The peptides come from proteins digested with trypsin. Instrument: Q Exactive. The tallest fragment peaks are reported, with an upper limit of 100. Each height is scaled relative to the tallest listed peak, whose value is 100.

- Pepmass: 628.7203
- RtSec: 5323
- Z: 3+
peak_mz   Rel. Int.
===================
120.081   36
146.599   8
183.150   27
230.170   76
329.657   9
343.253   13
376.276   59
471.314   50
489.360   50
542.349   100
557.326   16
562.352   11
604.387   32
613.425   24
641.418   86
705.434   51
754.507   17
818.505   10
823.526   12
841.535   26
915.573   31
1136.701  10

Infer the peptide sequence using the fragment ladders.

For the precursor at m/z 628.7203 in charge state 3+, the neutral mass is 1883.139 Da.

We read the y series from the C-terminus, starting from water plus a proton (19.018):
y1 376.276: +357.258 = K(+229.16)
y2 489.360: +113.084 = L/I
y3 604.387: +115.027 = D
y4 705.434: +101.047 = T
y6 915.573: +210.139 = tentatively L/I + P, order unknown
The gap from the last y ion to the whole peptide (MH+) is 968.57, which corresponds to a stretch that the mass alone does not identify

The b series is read from the N-terminus and starts from a proton (1.007):
b1 343.253: +342.246 = L/I with the terminal +229.16
b2 471.314: +128.061 = Q
b3 542.349: +71.035 = A
b4 641.418: +99.069 = V
b5 754.507: +113.089 = L/I
b6 841.535: +87.028 = S

b 841.535 plus y 915.573 differs from the neutral mass plus two protons by 128.05 = Q

What the steps support is [TMT6plex]-LQAVLSQ{210.139}TDLK[TMT6plex]; they leave the rest open. Each L may be isoleucine.

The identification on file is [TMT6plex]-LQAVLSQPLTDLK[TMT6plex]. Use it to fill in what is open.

Gap 210.139 -> PL (210.137)
Total: 1883.150 Da calculated, 1883.139 Da from the precursor.

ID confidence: 0.99
Peak annotations: y1 = 376.276, y2 = 489.360, y3 = 604.387, y4 = 705.434, y6 = 915.573, b1 = 343.253, b2 = 471.314, b3 = 542.349, b4 = 641.418, b5 = 754.507, b6 = 841.535, y8-17^2 = 557.326, b6-18 = 823.526, a4 = 613.425, whole tag = 230.170